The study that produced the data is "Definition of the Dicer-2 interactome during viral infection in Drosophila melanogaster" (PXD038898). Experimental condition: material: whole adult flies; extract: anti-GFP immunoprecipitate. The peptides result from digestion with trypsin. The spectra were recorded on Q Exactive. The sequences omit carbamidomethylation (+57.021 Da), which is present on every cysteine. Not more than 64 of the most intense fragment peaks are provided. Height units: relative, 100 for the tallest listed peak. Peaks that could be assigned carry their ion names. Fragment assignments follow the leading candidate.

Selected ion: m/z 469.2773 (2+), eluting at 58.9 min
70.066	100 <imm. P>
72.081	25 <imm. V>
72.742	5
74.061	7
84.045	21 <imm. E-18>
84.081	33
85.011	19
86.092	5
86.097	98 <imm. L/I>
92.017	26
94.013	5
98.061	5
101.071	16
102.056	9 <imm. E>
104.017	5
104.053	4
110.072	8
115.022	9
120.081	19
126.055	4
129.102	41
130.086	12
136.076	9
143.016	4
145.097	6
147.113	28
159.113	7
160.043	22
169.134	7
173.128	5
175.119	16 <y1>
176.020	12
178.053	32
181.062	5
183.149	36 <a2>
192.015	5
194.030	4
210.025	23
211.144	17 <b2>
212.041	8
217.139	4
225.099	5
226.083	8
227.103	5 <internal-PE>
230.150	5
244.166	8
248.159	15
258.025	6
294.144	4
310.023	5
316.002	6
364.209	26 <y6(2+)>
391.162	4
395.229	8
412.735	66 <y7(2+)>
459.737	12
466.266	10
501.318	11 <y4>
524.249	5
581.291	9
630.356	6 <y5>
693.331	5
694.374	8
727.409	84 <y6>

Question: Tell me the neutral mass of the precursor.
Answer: Taking the proton mass 1.00728 off the m/z and then multiplying by 2 gives 936.540 Da.

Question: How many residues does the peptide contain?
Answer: The peptide is 8 residues long.

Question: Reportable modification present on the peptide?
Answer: Negative.

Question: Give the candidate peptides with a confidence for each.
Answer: {"LPPEVINR": "secure, 99%"}
Likely interfering peptide: QNLDAFTK (2+, m/z 468.74): y1 at 147.113, y2 at 248.159, y3 at 395.229, y4 at 466.266, y5 at 581.291, y6 at 694.374